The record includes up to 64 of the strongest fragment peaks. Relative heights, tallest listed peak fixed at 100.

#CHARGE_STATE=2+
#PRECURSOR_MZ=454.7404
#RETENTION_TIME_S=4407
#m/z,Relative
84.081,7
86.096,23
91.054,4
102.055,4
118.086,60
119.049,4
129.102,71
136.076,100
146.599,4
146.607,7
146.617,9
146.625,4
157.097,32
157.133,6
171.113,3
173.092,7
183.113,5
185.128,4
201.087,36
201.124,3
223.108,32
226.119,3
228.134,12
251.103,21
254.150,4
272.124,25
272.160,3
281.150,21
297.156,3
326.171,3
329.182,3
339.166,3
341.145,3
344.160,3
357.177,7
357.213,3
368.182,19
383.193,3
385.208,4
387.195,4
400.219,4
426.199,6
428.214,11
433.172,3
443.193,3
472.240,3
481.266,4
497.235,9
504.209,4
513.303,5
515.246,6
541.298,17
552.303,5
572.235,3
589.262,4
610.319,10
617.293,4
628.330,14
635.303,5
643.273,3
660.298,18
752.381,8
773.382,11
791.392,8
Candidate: GVAEAISYV (firm, 99%)
PTMs: none; Elemental formula: C41H65N9O14; Calculated monoisotopic mass: 907.4651 Da; Error: +1.3 ppm; Share of listed intensity explained: 82%; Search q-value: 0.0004; Measured neutral mass: 907.466 Da; Residues the ladder does not order: G1-V2
Ions assigned: 136.076: imm. Y, 129.102: a2, 118.086: y1, 201.087: int AE, 157.097: b2, 223.108: int SY-CO, 272.124: int AEA, 86.096: imm. L/I, 251.103: int SY, 281.150: y2, 368.182: y3, 541.298: b6, 628.330: b7, 228.134: b3, 773.382: b8-H2O, 428.214: b5, 610.319: b7-H2O, 791.392: b8, 752.381: y7, 173.092: int AE-CO, 357.177: b4, 157.133: int AI-CO, 183.113: int IS-H2O, 513.303: a6, 552.303: y5, 385.208: int AEAI, 254.150: int AIS-H2O, 400.219: a5, 185.128: int AI, 481.266: y4, 102.055: imm. E, 329.182: a4, 339.166: b4-H2O, 201.124: int IS, 272.160: int AIS, 171.113: int VA

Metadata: Species sampled: Homo sapiens. Sample details: run type: fraction series; strain: SK-N-MC expressing HLA-A*02:01; material: cells; health: Ewing sarcoma; treatment: interferon gamma; dose: 100 IU/mL; time: 24 h; extract: HLA class I peptides (bb7.2 immunoprecipitation); fraction: 10. The peptides were not produced by a protease digestion step. Fragmentation by HCD; spectra measured on Orbitrap Fusion.